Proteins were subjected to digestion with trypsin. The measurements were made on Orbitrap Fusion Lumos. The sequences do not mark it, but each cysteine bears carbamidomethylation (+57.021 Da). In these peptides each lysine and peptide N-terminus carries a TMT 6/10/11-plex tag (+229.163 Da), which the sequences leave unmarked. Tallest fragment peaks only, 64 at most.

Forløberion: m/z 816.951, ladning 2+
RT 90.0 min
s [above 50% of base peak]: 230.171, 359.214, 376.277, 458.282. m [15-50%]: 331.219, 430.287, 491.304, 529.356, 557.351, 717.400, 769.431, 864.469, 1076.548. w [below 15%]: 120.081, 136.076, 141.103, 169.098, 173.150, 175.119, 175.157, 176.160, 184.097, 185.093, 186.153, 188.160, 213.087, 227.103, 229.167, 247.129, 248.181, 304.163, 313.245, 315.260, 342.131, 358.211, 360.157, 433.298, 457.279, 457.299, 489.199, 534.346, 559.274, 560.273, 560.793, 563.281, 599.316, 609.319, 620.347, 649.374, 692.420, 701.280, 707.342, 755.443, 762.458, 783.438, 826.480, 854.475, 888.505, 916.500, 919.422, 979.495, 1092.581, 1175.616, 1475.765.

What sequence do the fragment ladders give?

A precursor at m/z 816.951 with charge 2+ means a neutral mass of 1631.887 Da.

Take water plus a proton (19.018) as the start and read the y series from the C-terminus:
y1 376.277: +357.259 = K(+229.16)
y2 491.304: +115.027 = D
y3 620.347: +129.043 = E
y4 717.400: +97.053 = P
y5 864.469: +147.069 = F
y6 979.495: +115.026 = D
y7 1076.548: +97.053 = P
y8 1175.616: +99.068 = V
What is left from the last y ion to MH+: 457.28 = a gap that may be D + L/I, or E + V, after taking off the terminal +229.16 (this step gives no order)

b ladder as read from the N-terminus, with a proton (1.007) as the base:
b1 359.214: +358.207 = E with the terminal +229.16
b2 458.282: +99.068 = V
b3 557.351: +99.069 = V
b5 769.431: +212.080 = a gap that may be D + P (this step gives no order)
b6 916.500: +147.069 = F

The sequence assigned to this spectrum is EVVPDFPEDK, and its computed mass is 1631.881 Da.

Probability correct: 0.99
Peaks accounted for:
- imm(F), 120.081
- int. PD-28, 185.093
- int. PD, 213.087
- int. PE, 227.103
- cleaved tag, 230.171
- a1, 331.219
- int. PED, 342.131
- b1, 359.214
- int. PDF, 360.157
- y1, 376.277
- a2, 430.287
- b2, 458.282
- int. DFPE, 489.199
- y2, 491.304
- a3, 529.356
- b3, 557.351
- y3, 620.347
- int. PDFPED, 701.280
- y4, 717.400
- b5, 769.431
- y5, 864.469
- a6, 888.505
- b6, 916.500
- y6, 979.495
- y7, 1076.548
- y8, 1175.616